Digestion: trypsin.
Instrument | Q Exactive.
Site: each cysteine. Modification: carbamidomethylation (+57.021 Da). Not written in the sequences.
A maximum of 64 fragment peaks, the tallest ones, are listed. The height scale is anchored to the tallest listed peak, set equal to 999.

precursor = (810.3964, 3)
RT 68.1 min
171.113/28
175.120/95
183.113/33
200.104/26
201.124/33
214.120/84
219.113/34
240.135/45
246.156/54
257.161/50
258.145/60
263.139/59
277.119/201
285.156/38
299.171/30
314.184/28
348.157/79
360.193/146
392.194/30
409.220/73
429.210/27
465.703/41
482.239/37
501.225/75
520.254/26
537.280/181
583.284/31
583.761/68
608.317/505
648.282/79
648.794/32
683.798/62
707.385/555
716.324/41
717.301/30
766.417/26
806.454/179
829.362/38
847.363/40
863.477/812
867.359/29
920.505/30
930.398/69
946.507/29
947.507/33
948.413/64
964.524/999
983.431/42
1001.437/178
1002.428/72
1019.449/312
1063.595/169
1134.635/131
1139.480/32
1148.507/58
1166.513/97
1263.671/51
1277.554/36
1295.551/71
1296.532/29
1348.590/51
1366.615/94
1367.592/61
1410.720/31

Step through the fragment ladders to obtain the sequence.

Precursor m/z 810.3964, charge 3+, neutral mass 2428.167 Da.

The y-ion series, read from the C-terminus, with a start of 19.018 (water plus a proton):
y1 175.120: +156.102 = R
y2 246.156: +71.036 = A
y3 409.220: +163.064 = Y
y4 537.280: +128.060 = Q
y5 608.317: +71.037 = A
y6 707.385: +99.068 = V
y7 806.454: +99.069 = V
y8 863.477: +57.023 = G
y9 964.524: +101.047 = T
y10 1063.595: +99.071 = V
y11 1134.635: +71.040 = A
y12 1263.671: +129.036 = E
Final y -> MH+: 1165.50 = a stretch of undetermined residues

b ladder as read from the N-terminus, with a proton (1.007) as the base:
b ion 214.120: +213.113 = a gap, perhaps G + R, or N + V
b ion 285.156: +71.036 = A
b ion 429.210: +144.054 = a gap, perhaps G + S
b ion 716.324: +287.114 = a gap, perhaps T + W
b ion 847.363: +131.039 = M
b ion 948.413: +101.050 = T
b ion 1019.449: +71.036 = A
b ion 1166.513: +147.064 = F
b ion 1295.551: +129.038 = E

From these steps alone: [213.113 Da]A[144.054 Da][287.114 Da]MTAFEAVTGVVAQYAR.

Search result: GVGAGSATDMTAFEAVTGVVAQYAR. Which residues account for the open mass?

Gap 213.113 -> GVG (213.111)
Gap 144.054 -> GS (144.053)
Gap 287.114 -> ATD (287.112)
Peptide mass: 2428.169 Da (calculated).

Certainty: high
Interpreted peaks: 175.120 y1, 246.156 y2, 409.220 y3, 537.280 y4, 608.317 y5, 707.385 y6, 806.454 y7, 863.477 y8, 964.524 y9, 1063.595 y10, 1134.635 y11, 1263.671 y12, 214.120 b3, 285.156 b4, 429.210 b6, 716.324 b9, 847.363 b10, 948.413 b11, 1019.449 b12, 1166.513 b13, 1295.551 b14, 392.194 y3-NH3, 520.254 y4-NH3, 946.507 y9-H2O, 482.239 b7-H2O, 583.284 b8-H2O, 930.398 b11-H2O, 1001.437 b12-H2O, 1148.507 b13-H2O, 1277.554 b14-H2O, 1348.590 b15-H2O, 257.161 a4, 171.113 internal AV, 183.113 internal VT-H2O, 200.104 internal AQ, 201.124 internal VT, 219.113 internal AF, 240.135 internal VTG-H2O, 258.145 internal VTG, 277.119 internal FE, 299.171 internal VAQ, 348.157 internal AFE, 947.507 y9-H2O 13C